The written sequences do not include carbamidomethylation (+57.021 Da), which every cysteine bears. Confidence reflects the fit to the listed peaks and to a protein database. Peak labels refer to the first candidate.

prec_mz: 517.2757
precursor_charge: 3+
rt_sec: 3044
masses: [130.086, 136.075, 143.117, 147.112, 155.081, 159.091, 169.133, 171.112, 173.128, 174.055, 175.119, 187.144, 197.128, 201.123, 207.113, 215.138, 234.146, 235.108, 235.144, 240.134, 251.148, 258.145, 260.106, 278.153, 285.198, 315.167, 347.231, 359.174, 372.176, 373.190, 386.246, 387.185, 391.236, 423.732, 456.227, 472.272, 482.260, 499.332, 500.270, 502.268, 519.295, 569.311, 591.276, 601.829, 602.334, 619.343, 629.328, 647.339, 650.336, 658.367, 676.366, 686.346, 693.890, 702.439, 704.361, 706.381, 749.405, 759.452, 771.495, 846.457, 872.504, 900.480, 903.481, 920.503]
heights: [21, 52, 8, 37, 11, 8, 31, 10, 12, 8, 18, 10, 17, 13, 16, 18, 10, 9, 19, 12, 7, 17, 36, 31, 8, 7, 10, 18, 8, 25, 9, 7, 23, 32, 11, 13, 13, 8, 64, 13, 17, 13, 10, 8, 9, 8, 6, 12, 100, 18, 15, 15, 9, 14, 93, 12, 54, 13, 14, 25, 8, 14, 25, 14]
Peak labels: 147.112 -> y1, 278.153 -> y2, 391.236 -> y3, 519.295 -> y4, 650.336 -> y5, 749.405 -> y6, 846.457 -> y7, 423.732 -> y7²⁺, 903.481 -> y8, 258.145 -> b2, 387.185 -> b3, 500.270 -> b4, 647.339 -> b5, 704.361 -> b6, 900.480 -> b8, 130.086 -> y1-NH3, 502.268 -> y4-NH3, 240.134 -> b2-H2O, 482.260 -> b4-H2O, 629.328 -> b5-H2O, 315.167 -> b5-H2O²⁺, 686.346 -> b6-H2O, 619.343 -> a5, 676.366 -> a6, 155.081 -> internal-GP, 169.133 -> internal-PV-CO, 197.128 -> internal-PV, 260.106 -> internal-MQ, 359.174 -> internal-VMQ, 372.176 -> internal-EEI, 373.190 -> internal-MQI, 456.227 -> internal-PVMQ, 569.311 -> internal-PVMQI
Best hit: KEEIFGPVMQIMK (99%)
Modified residues: none
Chemical formula: C70H116N16O19S2
Calculated mass: 1548.8044 Da
Mass error: +0.6 ppm
Intensity explained: 68%
Bond coverage: 11 of 12
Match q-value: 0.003
Precursor neutral mass: 1548.805 Da
Order not fixed by the main ion series: K1-E2

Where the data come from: Sample details: organism: Dichocoenia stokesii; material: coral nubbin (tissue with skeleton). Cleaved with trypsin. MS instrument: Orbitrap Fusion Lumos.